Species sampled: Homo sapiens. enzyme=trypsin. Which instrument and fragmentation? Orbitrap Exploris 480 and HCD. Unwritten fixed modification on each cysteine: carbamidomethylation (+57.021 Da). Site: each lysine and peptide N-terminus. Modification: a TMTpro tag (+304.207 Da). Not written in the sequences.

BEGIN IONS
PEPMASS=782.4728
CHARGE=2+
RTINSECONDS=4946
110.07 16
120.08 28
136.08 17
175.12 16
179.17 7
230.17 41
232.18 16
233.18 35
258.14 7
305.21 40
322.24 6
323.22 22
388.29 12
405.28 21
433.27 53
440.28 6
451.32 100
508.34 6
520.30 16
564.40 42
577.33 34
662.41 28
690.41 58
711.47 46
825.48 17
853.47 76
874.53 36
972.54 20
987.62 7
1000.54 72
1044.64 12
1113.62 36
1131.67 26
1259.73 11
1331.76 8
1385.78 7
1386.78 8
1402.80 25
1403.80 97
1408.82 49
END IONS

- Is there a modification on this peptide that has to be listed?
  No, none to report.

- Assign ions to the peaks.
  451.32 (y1 +K) | 564.40 (y2 +I) | 711.47 (y3 +F) | 874.53 (y4 +Y) | 987.62 (y5 +L) | 1044.64 (y6 +G) | 1131.67 (y7 +S) | 433.27 (b1 +Q) | 520.30 (b2 +S) | 577.33 (b3 +G) | 690.41 (b4 +L) | 853.47 (b5 +Y) | 1000.54 (b6 +F) | 1113.62 (b7 +I) | 405.28 (a1) | 662.41 (a4) | 825.48 (a5) | 972.54 (a6) | 258.14 (internal-SGL) | 120.08 (Imm-F) | 136.08 (Imm-Y) | 305.21 (tag ion)

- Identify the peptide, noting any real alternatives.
    QSGLYFIK, 99%

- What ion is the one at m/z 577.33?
  The peak at m/z 577.33 is b3: the first 3 residues (QSG), charge 1+.